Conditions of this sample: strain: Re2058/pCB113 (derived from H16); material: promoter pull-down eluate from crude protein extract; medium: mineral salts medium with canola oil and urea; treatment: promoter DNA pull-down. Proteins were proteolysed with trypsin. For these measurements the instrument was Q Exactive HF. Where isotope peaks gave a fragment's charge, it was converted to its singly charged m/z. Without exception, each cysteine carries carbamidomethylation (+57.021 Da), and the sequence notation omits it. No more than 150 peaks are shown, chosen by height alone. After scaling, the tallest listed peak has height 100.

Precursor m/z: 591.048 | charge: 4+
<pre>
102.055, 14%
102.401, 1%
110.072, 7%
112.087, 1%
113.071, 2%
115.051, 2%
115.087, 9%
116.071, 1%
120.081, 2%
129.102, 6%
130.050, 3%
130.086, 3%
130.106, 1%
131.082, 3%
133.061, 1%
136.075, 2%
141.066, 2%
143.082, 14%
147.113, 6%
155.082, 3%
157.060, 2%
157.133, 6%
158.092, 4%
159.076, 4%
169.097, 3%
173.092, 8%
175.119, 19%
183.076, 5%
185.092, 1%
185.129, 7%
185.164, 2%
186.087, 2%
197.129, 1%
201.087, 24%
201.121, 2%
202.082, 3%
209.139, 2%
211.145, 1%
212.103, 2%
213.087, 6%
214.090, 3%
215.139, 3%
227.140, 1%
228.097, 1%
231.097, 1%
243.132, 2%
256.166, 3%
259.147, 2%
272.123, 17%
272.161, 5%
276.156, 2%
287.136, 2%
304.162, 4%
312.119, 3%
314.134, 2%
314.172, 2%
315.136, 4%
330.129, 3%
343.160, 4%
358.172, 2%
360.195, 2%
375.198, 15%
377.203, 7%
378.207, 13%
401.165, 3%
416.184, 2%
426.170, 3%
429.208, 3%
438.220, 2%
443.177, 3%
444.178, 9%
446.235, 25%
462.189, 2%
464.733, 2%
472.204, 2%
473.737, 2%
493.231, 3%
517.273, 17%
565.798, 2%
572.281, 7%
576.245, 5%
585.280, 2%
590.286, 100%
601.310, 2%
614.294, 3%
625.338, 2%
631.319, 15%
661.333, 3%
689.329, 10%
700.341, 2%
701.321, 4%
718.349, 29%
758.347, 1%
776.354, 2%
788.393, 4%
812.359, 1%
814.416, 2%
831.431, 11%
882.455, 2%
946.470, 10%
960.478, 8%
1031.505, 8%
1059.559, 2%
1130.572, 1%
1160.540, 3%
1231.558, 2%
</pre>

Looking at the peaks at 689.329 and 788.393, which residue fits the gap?
The spacing of 99.064 matches valine (V), whose residue mass is 99.068.

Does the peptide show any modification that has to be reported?
Yes: oxidation on M1.

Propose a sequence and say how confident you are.
#1 M(ox)NKGELVSAIAAEAELSNAAAER, almost certain, 99%

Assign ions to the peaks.
ion	m/z
y7+	718.349
y4+	446.235
int. AE	201.087
y1+	175.119
int. AAE	272.123
y5+	517.273
y3+	375.198
y6+	631.319
int. AA	143.082
imm(E)	102.055
y8+	831.431
b6+	689.329
b9+	946.470
int. AA-CO	115.087
y9+	960.478
y10+	1031.505
int. AE-CO	173.092
int. AI	185.129
int. AI-CO	157.133
int. SAI	272.161
b5+	576.245
int. AE-H2O	183.076
y7-NH3+	701.321
int. SA	159.076
b7+	788.393
y1-NH3+	158.092
int. AAEA	343.160
y2+	304.162
y11+	1160.540
y6-NH3+	614.294
int. AEAE	401.165
int. SA-CO	131.082
int. SN	202.082
int. EAE-H2O	312.119
int. AIA	256.166
y4-NH3+	429.208
int. EAE	330.129
a6+	661.333
int. EL-CO	215.139
y3-NH3+	358.172
int. AEL	314.172
b10+	1059.559
int. SA-H2O	141.066
b9-H2O++	464.733
y2-NH3+	287.136
y8-NH3+	814.416
b9++	473.737
b8++	438.220
b12++	601.310
b11++	565.798
int. EL	243.132
int. NA	186.087
y7-H2O+	700.341
imm(R-NH3)	112.087

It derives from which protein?
DNA-binding protein HU family (hupB3, Q0K1U9), residues 1 to 23.

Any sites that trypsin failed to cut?
Missed sites: 1, after K3.

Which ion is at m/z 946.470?
At m/z 946.470: b9+, corresponding to the first 9 residues (MNKGELVSA), charge 1+.